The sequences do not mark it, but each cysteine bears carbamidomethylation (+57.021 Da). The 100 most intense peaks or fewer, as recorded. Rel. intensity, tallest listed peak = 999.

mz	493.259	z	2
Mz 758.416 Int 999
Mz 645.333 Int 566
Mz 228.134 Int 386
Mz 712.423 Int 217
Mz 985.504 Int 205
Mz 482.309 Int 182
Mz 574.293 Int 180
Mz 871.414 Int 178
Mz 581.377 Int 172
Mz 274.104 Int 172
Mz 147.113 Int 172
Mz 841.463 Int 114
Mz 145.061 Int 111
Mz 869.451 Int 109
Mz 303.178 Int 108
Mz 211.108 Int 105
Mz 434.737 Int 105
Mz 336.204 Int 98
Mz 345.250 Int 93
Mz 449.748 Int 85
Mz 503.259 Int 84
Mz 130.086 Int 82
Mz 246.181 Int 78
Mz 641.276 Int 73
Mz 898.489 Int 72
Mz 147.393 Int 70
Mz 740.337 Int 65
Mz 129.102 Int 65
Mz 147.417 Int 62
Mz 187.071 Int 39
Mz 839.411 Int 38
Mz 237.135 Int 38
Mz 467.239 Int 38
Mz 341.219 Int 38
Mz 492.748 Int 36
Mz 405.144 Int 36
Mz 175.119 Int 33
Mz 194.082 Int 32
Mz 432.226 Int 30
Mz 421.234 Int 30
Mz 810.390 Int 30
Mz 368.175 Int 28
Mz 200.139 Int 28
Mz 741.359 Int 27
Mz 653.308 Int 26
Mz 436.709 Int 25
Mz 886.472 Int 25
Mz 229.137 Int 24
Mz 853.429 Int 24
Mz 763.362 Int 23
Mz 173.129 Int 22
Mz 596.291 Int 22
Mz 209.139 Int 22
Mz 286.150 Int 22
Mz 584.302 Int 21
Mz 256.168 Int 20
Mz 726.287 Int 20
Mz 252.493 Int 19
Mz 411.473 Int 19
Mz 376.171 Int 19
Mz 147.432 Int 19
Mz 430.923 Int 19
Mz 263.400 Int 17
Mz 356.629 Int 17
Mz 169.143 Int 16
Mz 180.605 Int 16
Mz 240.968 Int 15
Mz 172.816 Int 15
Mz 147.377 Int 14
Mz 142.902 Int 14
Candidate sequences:
* SGEMVHVVK, 0.99
Modified residues: none | Molecular formula: C42H72N12O13S | Bond coverage: 8 of 8 | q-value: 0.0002 | Protein match: Ubiquitin-like protein 7 (LOC113503372, A0A7E5WJV0) | Taxon: Trichoplusia ni | Observed mass: 984.503 Da | Order not fixed by the main ion series: none
Fragment annotation:
m/z 147.11: y1 +K
m/z 246.18: y2 +V
m/z 345.25: y3 +V
m/z 482.31: y4 +H
m/z 581.38: y5 +V
m/z 712.42: y6 +M
m/z 841.46: y7 +E
m/z 421.23: y7++
m/z 898.49: y8 +G
m/z 449.75: y8++
m/z 145.06: b2 +SG
m/z 274.10: b3 +E
m/z 405.14: b4 +M
m/z 641.28: b6 +VH
m/z 740.34: b7 +V
m/z 839.41: b8 +V
m/z 129.10: y1-H2O
m/z 130.09: y1-NH3
m/z 336.20: VHV internal
m/z 368.18: MVH internal

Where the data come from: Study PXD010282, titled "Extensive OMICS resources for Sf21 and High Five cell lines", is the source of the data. Organisms in this study: Spodoptera frugiperda and Trichoplusia ni. Conditions of this sample: strain: High Five; material: cells; extract: tryptic peptides, high pH reversed-phase prefractionated; method: MaxQuant Andromeda peak list, HCD FTMS. The enzyme used for digestion was trypsin. Fragment peaks have been charge-reduced to 1+ wherever their charge could be determined.